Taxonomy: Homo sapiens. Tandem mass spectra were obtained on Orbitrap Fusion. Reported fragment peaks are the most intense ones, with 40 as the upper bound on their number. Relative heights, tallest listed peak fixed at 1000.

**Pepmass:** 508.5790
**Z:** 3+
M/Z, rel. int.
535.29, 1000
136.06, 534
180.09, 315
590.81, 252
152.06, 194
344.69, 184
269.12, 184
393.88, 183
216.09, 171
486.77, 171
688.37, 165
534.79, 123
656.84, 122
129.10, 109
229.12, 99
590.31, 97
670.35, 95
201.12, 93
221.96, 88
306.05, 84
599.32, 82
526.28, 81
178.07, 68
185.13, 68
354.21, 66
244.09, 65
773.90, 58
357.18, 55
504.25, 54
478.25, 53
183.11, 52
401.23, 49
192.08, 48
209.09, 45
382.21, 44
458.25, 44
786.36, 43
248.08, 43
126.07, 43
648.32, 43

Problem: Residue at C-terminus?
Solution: Arginine, i.e. R.

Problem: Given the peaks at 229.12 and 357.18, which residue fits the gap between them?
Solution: The separation is 128.06, consistent with glutamine (Q) at residue mass 128.06.

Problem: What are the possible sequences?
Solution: {"LDQPGNLPGS(ph)NR(+10)R(+10)": "99%"}

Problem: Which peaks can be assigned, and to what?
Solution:
185.13 y_1
201.12 a_2
229.12 b_2
244.09 internal DQ
269.12 internal PGN
344.69 y_6-H3PO4(2+)
357.18 b_3
382.21 internal PGNL
401.23 y_7-H3PO4(2+)
458.25 y_8-H3PO4(2+)
486.77 y_9-H3PO4(2+)
535.29 y_10-H3PO4(2+)
599.32 y_11-H3PO4(2+)
648.32 y_11(2+)
656.84 y_12-H3PO4(2+)
688.37 y_6-H3PO4
786.36 y_6